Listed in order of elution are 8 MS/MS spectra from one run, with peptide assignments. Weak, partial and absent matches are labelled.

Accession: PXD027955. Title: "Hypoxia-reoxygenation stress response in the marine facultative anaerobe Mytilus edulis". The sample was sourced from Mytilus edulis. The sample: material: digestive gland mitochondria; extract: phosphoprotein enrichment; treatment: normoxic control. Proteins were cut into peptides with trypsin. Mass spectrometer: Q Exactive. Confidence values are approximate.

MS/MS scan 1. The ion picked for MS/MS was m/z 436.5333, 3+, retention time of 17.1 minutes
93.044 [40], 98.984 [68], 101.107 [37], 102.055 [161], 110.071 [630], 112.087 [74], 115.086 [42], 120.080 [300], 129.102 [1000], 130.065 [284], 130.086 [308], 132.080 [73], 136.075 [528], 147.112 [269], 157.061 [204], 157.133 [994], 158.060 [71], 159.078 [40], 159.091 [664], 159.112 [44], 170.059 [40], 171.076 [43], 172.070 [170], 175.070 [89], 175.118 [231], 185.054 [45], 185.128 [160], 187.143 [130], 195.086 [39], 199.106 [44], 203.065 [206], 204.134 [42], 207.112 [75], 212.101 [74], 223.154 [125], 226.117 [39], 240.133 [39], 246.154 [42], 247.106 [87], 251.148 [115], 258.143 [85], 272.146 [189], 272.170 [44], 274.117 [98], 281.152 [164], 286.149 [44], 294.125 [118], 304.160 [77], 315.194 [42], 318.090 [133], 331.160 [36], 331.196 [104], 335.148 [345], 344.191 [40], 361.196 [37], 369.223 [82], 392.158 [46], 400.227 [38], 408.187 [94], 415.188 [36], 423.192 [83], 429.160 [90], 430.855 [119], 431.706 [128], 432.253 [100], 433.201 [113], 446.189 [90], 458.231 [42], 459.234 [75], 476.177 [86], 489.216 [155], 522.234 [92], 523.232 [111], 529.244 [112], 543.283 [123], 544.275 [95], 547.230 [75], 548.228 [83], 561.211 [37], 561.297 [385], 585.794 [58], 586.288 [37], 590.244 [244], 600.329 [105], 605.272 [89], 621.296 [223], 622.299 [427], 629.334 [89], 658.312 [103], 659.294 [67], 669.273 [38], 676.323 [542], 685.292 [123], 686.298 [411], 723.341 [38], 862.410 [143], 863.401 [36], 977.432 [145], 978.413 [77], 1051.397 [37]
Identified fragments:
| m/z | ion |
|---|---|
| 147.11 | y1 |
| 432.25 | y3 |
| 561.30 | y4 |
| 281.15 | y4++ |
| 676.32 | y5 |
| 862.41 | y6 |
| 431.71 | y6++ |
| 977.43 | y7 |
| 489.22 | y7++ |
| 590.24 | y9++ |
| 331.16 | b3 |
| 446.19 | b4 |
| 129.10 | y1-H2O |
| 130.09 | y1-NH3 |
| 258.14 | y2-H2O |
| 543.28 | y4-H2O |
| 544.28 | y4-NH3 |
| 272.15 | y4-H2O++ |
| 658.31 | y5-H2O |
| 659.29 | y5-NH3 |
| 423.19 | y6-NH3++ |
| 199.11 | b2-NH3 |
| 429.16 | b4-NH3 |
| 101.11 | a1 |
| 430.86 | precursor-NH3+++ |
| 318.09 | internal-SDD |
| 415.19 | internal-ERE |
| 102.06 | imm(E) |
| 112.09 | imm(R-NH3) |
| 159.09 | imm(W) |
Best candidate: KSDDWDEREK
Probability correct: 99%
Alternatives: nothing close
Calculated monoisotopic mass: 1306.5790 Da | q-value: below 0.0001 | Order not fixed by the main ion series: S2-D3, R8-E9

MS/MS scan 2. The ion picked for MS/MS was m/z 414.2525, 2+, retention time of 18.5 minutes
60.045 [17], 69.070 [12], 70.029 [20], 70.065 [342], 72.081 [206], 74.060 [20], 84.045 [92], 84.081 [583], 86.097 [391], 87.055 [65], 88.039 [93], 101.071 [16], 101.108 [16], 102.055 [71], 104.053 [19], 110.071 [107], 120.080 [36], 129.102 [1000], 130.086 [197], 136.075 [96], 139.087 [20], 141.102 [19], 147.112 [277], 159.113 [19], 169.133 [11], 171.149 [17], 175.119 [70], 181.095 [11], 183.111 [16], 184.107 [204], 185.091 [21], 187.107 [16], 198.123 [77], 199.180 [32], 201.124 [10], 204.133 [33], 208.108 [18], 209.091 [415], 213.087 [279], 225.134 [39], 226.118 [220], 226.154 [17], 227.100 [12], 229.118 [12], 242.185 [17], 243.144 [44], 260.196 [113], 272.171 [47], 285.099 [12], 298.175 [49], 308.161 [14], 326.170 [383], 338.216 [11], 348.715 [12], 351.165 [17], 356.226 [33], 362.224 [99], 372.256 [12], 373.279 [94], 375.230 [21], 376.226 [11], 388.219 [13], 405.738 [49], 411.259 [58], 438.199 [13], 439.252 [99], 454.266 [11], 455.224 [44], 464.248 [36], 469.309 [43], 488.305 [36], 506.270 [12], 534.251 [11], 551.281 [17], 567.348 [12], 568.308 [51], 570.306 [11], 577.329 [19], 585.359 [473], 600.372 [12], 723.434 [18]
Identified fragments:
| m/z | ion |
|---|---|
| 147.11 | y1 |
| 260.20 | y2 |
| 373.28 | y3 |
| 488.31 | y4 |
| 585.36 | y5 |
| 243.14 | b2 |
| 455.22 | b4 |
| 568.31 | b5 |
| 129.10 | y1-H2O |
| 130.09 | y1-NH3 |
| 242.19 | y2-H2O |
| 567.35 | y5-H2O |
| 348.72 | y6-NH3++ |
| 225.13 | b2-H2O |
| 226.12 | b2-NH3 |
| 438.20 | b4-NH3 |
| 551.28 | b5-NH3 |
| 87.06 | a1 |
| 405.74 | precursor-NH3++ |
| 326.17 | internal-PDI |
| 439.25 | internal-PDIL |
| 454.27 | internal-KPDI |
| 70.07 | imm(P) |
| 84.08 | imm(K-NH3) |
| 86.10 | imm(L/I) |
| 88.04 | imm(D) |
| 101.11 | imm(K) |
Best candidate: NKPDILK
Probability correct: 80%
Alternatives: nothing close

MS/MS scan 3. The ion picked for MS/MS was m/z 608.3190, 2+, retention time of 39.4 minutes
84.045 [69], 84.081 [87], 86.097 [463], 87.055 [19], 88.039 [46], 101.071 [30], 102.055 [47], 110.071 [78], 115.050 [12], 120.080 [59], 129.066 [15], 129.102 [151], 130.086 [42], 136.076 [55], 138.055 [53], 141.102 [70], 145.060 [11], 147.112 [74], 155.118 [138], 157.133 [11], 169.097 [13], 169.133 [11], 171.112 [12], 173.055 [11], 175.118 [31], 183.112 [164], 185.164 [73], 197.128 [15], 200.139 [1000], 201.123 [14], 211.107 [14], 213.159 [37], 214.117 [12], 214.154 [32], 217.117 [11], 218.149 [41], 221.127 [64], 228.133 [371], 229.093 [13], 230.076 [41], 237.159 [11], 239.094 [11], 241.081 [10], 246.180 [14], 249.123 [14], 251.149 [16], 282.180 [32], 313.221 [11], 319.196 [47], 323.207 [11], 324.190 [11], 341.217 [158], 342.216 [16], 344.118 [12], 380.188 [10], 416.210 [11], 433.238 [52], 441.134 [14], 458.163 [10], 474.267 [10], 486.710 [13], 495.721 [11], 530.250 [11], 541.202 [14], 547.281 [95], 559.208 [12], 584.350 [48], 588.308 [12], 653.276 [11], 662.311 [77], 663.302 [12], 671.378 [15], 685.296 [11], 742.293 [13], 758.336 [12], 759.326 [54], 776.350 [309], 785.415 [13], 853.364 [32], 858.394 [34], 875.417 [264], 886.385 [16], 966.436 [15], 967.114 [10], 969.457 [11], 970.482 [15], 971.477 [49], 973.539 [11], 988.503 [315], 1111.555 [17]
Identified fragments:
| m/z | ion |
|---|---|
| 147.11 | y1 |
| 218.15 | y2 |
| 319.20 | y3 |
| 433.24 | y4 |
| 547.28 | y5 |
| 662.31 | y6 |
| 776.35 | y7 |
| 875.42 | y8 |
| 988.50 | y9 |
| 228.13 | b2 |
| 341.22 | b3 |
| 129.10 | y1-H2O |
| 130.09 | y1-NH3 |
| 201.12 | y2-NH3 |
| 416.21 | y4-NH3 |
| 530.25 | y5-NH3 |
| 758.34 | y7-H2O |
| 759.33 | y7-NH3 |
| 858.39 | y8-NH3 |
| 970.48 | y9-H2O |
| 971.48 | y9-NH3 |
| 211.11 | b2-NH3 |
| 323.21 | b3-H2O |
| 324.19 | b3-NH3 |
| 87.06 | a1 |
| 200.14 | a2 |
| 313.22 | a3 |
| 185.16 | internal-LV-CO |
| 213.16 | internal-LV |
| 214.12 | internal-VN |
| 229.09 | internal-NN |
| 230.08 | internal-ND |
| 344.12 | internal-NDN |
| 458.16 | internal-NDNN |
| 84.08 | imm(K-NH3) |
| 86.10 | imm(L/I) |
| 88.04 | imm(D) |
Best candidate: NILVNDNNTAK
Probability correct: 99%
Alternatives: nothing close
Calculated monoisotopic mass: 1214.6255 Da | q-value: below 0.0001 | Order not fixed by the main ion series: N1-I2

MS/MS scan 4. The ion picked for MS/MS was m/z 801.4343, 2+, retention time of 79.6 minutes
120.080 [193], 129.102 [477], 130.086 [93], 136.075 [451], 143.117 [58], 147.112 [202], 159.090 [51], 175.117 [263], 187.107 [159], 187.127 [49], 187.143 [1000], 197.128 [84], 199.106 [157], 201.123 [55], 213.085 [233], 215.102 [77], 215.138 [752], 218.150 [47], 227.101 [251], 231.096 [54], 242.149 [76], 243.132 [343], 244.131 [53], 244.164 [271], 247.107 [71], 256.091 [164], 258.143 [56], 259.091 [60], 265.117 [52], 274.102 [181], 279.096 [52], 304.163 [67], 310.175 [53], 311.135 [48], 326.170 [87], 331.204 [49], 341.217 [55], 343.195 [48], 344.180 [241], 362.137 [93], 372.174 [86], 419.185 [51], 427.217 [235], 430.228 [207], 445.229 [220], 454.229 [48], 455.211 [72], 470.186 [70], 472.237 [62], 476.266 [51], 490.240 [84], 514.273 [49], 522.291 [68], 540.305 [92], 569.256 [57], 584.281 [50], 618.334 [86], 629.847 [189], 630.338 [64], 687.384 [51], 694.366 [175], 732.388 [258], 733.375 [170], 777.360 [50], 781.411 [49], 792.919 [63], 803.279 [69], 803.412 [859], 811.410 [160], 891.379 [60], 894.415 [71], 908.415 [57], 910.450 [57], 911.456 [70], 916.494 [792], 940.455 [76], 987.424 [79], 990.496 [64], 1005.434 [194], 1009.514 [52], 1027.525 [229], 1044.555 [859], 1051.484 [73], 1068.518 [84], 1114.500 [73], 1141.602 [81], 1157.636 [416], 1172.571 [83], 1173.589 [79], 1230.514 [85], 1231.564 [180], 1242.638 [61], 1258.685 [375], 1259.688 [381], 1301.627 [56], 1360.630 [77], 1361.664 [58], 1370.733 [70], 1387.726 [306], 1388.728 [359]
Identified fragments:
| m/z | ion |
|---|---|
| 175.12 | y1 |
| 304.16 | y2 |
| 490.24 | y3 |
| 618.33 | y4 |
| 803.41 | y6 |
| 916.49 | y7 |
| 1044.56 | y8 |
| 1157.64 | y9 |
| 1258.69 | y10 |
| 629.85 | y10++ |
| 1387.73 | y11 |
| 694.37 | y11++ |
| 215.14 | b2 |
| 344.18 | b3 |
| 445.23 | b4 |
| 1027.53 | y8-NH3 |
| 197.13 | b2-H2O |
| 326.17 | b3-H2O |
| 427.22 | b4-H2O |
| 540.31 | b5-H2O |
| 187.14 | a2 |
| 792.92 | precursor-NH3++ |
| 213.09 | internal-ET-H2O |
| 231.10 | internal-ET |
| 242.15 | internal-LQ |
| 243.13 | internal-LE |
| 343.20 | internal-TLQ |
| 472.24 | internal-ETLQ |
| 159.09 | imm(W) |
| 1259.69 | y10 M+1 |
| 1388.73 | y11 M+1 |
Best candidate: TLETLQIANKWER
Probability correct: 99%
Alternatives: nothing close
Calculated monoisotopic mass: 1600.8573 Da | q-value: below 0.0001 | Order not fixed by the main ion series: T1-L2, A8-N9

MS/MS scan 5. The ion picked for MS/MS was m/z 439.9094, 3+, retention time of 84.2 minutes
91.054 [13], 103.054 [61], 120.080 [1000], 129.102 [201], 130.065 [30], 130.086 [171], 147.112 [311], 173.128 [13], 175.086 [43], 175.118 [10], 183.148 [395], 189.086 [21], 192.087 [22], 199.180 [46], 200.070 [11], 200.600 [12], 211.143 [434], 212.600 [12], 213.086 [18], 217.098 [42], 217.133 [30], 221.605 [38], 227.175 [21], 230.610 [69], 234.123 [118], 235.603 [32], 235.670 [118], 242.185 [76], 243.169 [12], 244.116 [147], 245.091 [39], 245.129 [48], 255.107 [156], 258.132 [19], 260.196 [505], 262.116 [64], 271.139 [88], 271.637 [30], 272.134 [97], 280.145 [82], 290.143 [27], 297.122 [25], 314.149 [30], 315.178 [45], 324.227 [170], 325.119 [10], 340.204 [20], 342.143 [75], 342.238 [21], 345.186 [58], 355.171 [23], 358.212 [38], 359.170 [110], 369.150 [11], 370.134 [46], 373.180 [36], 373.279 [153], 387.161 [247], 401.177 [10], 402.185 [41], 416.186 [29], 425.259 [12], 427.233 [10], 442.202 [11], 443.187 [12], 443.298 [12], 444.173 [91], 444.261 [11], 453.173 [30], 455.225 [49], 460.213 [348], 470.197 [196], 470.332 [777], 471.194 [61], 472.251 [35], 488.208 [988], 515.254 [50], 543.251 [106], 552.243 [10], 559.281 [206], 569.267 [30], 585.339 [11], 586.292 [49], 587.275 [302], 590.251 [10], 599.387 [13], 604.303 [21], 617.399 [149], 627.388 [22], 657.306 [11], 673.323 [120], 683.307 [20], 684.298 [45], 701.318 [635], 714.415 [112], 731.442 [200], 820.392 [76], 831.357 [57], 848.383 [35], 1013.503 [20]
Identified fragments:
| m/z | ion |
|---|---|
| 147.11 | y1 |
| 260.20 | y2 |
| 373.28 | y3 |
| 470.33 | y4 |
| 235.67 | y4++ |
| 617.40 | y5 |
| 731.44 | y6 |
| 272.13 | b2 |
| 387.16 | b3 |
| 488.21 | b4 |
| 587.28 | b5 |
| 701.32 | b6 |
| 848.38 | b7 |
| 129.10 | y1-H2O |
| 130.09 | y1-NH3 |
| 242.19 | y2-H2O |
| 243.17 | y2-NH3 |
| 714.42 | y6-NH3 |
| 255.11 | b2-NH3 |
| 369.15 | b3-H2O |
| 370.13 | b3-NH3 |
| 470.20 | b4-H2O |
| 235.60 | b4-H2O++ |
| 569.27 | b5-H2O |
| 683.31 | b6-H2O |
| 684.30 | b6-NH3 |
| 831.36 | b7-NH3 |
| 416.19 | b7-NH3++ |
| 359.17 | a3 |
| 460.21 | a4 |
| 559.28 | a5 |
| 673.32 | a6 |
| 820.39 | a7 |
| 183.15 | internal-PI-CO |
| 199.18 | internal-IL-CO |
| 211.14 | internal-PI |
| 217.13 | internal-FP-CO |
| 227.18 | internal-IL |
| 234.12 | internal-NF-CO |
| 245.13 | internal-FP |
| 262.12 | internal-NF |
| 324.23 | internal-PIL |
| 355.17 | internal-RDT-H2O |
| 358.21 | internal-FPI |
| 373.18 | internal-RDT |
| 472.25 | internal-RDTV |
| 120.08 | imm(F) |
Best candidate: DRDTVNFPILK
Probability correct: 99%
Alternatives: nothing close
Calculated monoisotopic mass: 1316.7089 Da | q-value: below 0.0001 | Order not fixed by the main ion series: D1-R2

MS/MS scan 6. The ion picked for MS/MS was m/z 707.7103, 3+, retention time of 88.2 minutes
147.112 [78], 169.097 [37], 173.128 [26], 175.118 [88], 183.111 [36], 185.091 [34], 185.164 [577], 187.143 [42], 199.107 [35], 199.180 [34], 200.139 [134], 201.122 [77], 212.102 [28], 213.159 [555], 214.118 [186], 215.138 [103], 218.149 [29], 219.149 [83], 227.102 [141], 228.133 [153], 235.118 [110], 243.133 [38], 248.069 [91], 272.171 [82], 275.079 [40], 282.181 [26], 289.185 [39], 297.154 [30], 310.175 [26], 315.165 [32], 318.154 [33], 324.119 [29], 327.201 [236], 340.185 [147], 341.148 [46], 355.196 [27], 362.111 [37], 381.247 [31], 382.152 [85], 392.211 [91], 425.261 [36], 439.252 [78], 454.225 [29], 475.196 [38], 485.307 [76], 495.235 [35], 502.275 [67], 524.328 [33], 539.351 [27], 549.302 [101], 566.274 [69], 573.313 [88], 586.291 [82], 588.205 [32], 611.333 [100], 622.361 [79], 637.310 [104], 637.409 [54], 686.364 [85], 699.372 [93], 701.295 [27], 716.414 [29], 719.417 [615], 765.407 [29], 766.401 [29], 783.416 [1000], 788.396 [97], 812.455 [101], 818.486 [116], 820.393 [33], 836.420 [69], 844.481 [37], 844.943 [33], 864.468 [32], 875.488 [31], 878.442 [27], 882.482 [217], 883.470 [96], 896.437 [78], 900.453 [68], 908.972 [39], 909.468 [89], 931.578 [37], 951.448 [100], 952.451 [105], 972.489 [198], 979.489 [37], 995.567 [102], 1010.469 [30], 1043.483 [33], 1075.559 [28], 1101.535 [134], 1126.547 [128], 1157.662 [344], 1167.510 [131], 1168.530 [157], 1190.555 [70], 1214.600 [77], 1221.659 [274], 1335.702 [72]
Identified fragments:
| m/z | ion |
|---|---|
| 147.11 | y1 |
| 218.15 | y2 |
| 289.19 | y3 |
| 549.30 | y5 |
| 686.36 | y6 |
| 783.42 | y7 |
| 392.21 | y7++ |
| 882.48 | y8 |
| 995.57 | y9 |
| 1221.66 | y11 |
| 611.33 | y11++ |
| 1335.70 | y12 |
| 213.16 | b2 |
| 539.35 | b5 |
| 900.45 | b8 |
| 1126.55 | b10 |
| 200.14 | y2-H2O |
| 201.12 | y2-NH3 |
| 485.31 | y5-CH4SO |
| 622.36 | y6-CH4SO |
| 719.42 | y7-CH4SO |
| 818.49 | y8-CH4SO |
| 1157.66 | y11-CH4SO |
| 896.44 | y16-H2O++ |
| 979.49 | b9-H2O |
| 185.16 | a2 |
| 297.15 | internal-NLS-H2O |
| 315.17 | internal-NLS |
| 327.20 | internal-LVN |
| 340.19 | internal-PEL |
| 362.11 | internal-SC(cam)N |
| 382.15 | internal-PHM(ox) |
| 439.25 | internal-PELV |
| 454.23 | internal-NPEL |
| 475.20 | internal-NLSC(cam) |
| 495.24 | internal-PHM(ox)L |
| 566.27 | internal-PHM(ox)LA |
| 637.31 | internal-PHM(ox)LAA |
Best candidate: VLVNLSC(cam)NPELVPHM(ox)LAAK
Probability correct: 98%
Alternatives: nothing close
Calculated monoisotopic mass: 2120.1122 Da | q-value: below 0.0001 | Order not fixed by the main ion series: V1-L2, V3-L5, S6-C7, P9-E10, M15-L16

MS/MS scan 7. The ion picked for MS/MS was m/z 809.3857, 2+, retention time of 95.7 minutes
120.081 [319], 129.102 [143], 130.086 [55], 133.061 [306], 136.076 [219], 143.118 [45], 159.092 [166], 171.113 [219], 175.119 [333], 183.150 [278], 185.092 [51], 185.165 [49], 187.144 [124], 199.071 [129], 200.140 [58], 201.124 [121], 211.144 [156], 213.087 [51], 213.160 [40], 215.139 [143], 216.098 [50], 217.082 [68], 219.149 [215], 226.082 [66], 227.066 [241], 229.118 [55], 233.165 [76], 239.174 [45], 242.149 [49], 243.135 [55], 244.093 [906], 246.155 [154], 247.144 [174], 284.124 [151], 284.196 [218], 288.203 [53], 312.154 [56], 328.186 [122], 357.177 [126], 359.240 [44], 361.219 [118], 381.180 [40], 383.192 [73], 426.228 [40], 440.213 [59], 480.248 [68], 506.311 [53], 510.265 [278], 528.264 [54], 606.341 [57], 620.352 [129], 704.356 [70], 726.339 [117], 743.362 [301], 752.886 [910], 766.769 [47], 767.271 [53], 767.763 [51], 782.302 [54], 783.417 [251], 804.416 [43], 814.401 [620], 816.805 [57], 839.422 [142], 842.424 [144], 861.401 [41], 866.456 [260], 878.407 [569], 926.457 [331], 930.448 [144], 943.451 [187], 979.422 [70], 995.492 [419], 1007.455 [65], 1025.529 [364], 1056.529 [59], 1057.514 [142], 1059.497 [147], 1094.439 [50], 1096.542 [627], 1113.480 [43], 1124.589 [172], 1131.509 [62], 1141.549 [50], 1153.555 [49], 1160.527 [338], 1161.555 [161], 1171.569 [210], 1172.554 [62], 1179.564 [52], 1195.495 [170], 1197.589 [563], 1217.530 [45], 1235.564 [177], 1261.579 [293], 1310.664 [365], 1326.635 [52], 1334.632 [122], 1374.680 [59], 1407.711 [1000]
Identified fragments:
| m/z | ion |
|---|---|
| 175.12 | y1 |
| 246.16 | y2 |
| 359.24 | y3 |
| 506.31 | y4 |
| 620.35 | y5 |
| 783.42 | y6 |
| 930.45 | y7 |
| 1059.50 | y8 |
| 1160.53 | y9 |
| 1261.58 | y10 |
| 1374.68 | y11 |
| 244.09 | b2 |
| 357.18 | b3 |
| 866.46 | y7-CH4SO |
| 995.49 | y8-CH4SO |
| 1096.54 | y9-CH4SO |
| 1197.59 | y10-CH4SO |
| 1310.66 | y11-CH4SO |
| 743.36 | y12-NH3++ |
| 226.08 | b2-H2O |
| 227.07 | b2-NH3 |
| 440.21 | b4-H2O |
| 1094.44 | b9-H2O |
| 216.10 | a2 |
| 120.08 | imm(F) |
| 136.08 | imm(Y) |
Best candidate: DQLTTEM(ox)YNFIAR
Probability correct: 99%
Alternatives: nothing close
Calculated monoisotopic mass: 1616.7505 Da | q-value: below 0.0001 | Order not fixed by the main ion series: D1-Q2

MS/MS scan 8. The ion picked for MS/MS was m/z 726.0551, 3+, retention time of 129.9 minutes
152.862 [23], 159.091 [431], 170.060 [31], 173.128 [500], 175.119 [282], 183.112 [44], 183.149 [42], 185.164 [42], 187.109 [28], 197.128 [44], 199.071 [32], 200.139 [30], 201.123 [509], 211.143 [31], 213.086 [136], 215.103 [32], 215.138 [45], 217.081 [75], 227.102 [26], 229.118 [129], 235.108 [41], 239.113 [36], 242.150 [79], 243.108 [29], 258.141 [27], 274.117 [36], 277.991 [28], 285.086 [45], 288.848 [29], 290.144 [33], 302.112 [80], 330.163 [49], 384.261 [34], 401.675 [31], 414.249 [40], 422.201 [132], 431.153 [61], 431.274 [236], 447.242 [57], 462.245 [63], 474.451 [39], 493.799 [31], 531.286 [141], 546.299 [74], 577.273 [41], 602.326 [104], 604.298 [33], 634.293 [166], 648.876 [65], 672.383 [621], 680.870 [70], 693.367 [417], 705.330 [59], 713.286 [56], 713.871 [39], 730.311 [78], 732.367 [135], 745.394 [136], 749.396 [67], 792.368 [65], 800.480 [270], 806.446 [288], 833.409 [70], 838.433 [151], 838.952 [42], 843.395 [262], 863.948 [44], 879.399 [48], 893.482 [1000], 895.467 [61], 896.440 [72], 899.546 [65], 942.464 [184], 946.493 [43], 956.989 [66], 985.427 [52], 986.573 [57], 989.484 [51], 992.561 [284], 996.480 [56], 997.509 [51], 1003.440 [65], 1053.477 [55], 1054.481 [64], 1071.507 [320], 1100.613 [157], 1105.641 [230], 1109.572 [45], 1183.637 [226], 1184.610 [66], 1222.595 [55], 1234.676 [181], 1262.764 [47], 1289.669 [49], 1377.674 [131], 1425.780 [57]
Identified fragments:
| m/z | ion |
|---|---|
| 175.12 | y1 |
| 431.27 | y3 |
| 546.30 | y4 |
| 693.37 | y5 |
| 806.45 | y6 |
| 893.48 | y7 |
| 447.24 | y7++ |
| 992.56 | y8 |
| 1105.64 | y9 |
| 1234.68 | y10 |
| 211.14 | b2 |
| 843.40 | b7 |
| 942.46 | b8 |
| 1071.51 | b9 |
| 1184.61 | b10 |
| 414.25 | y3-NH3 |
| 1054.48 | b9-NH3 |
| 183.15 | a2 |
| 730.31 | internal-PDFNQQ |
Best candidate: LPDFNQQVELVSLFDQKR
Probability correct: 99%
Alternatives: nothing close
Calculated monoisotopic mass: 2175.1324 Da | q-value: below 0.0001 | Order not fixed by the main ion series: L1-P2, D3-Q7, Q16-K17